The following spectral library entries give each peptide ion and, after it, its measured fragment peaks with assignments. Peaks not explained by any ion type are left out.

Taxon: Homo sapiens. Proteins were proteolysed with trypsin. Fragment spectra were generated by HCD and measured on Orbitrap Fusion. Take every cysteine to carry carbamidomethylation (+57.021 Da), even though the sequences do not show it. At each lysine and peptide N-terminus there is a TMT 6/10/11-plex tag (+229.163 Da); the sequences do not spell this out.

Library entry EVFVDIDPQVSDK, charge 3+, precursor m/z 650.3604
120.0808:19 [Imm-F]
198.1244:8 [int PQ-CO]
201.1212:15 [int DI-CO]
226.1183:45 [int PQ]
229.1186:13 [int DI]
230.1699:64 [intact tag]
325.1871:8 [int PQV]
359.2110:29 [b1]
376.2754:100 [y1]
458.2798:36 [b2]
491.3034:16 [y2]
577.3471:9 [a3]
578.3336:65 [y3]
605.3489:39 [b3]
677.4018:45 [y4]
704.4199:17 [b4]
788.4337:13 [y5-NH3]
805.4606:9 [y5]
819.4454:64 [b5]
902.5157:12 [y6]
1047.5592:42 [b7]
Match confidence: almost certain, 99%

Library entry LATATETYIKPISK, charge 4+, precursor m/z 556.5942
136.0755:45 [Imm-Y]
213.0861:8 [int TE-H2O]
230.1697:100 [intact tag]
231.0982:8 [int TE]
337.2269:7 [y4 2+]
343.2540:13 [b1]
376.2732:20 [y1]
414.2914:15 [b2]
463.3070:41 [y2]
497.3283:12 [b3-H2O]
515.3380:42 [b3]
515.8549:36 [y5 2+]
568.3621:8 [b4-H2O]
572.3963:30 [y6 2+]
576.3862:15 [y3]
586.3754:38 [b4]
634.4092:12 [int YIK]
653.9271:14 [y7 2+]
669.4167:22 [b5-H2O]
673.4426:83 [y4]
687.4231:18 [b5]
704.4508:15 [y8 2+]
735.4577:7 [int TYIK]
798.4472:8 [b6-H2O]
816.4634:22 [b6]
917.5139:13 [b7]
Match confidence: almost certain, 99%

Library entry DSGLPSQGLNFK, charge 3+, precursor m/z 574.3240
120.0808:17 [Imm-F]
230.1694:50 [intact tag]
367.2268:13 [y4-NH3 2+]
376.2744:55 [y1]
489.2482:46 [b3]
523.3445:32 [y2]
602.3327:100 [b4]
620.3597:10 [y3-NH3]
637.3864:38 [y3]
768.4062:6 [b6-H2O]
786.4117:9 [b6]
807.4818:9 [y5]
971.4949:15 [b8]
Match confidence: almost certain, 99%

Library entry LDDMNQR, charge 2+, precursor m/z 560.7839
158.0912:6 [y1-NH3]
175.1182:24 [y1]
230.1692:100 [intact tag]
315.2576:5 [a1]
458.2789:9 [b2]
548.2534:16 [y4]
573.3044:24 [b3]
663.2827:11 [y5]
704.3474:5 [b4]
818.3885:5 [b5]
Match confidence: almost certain, 99%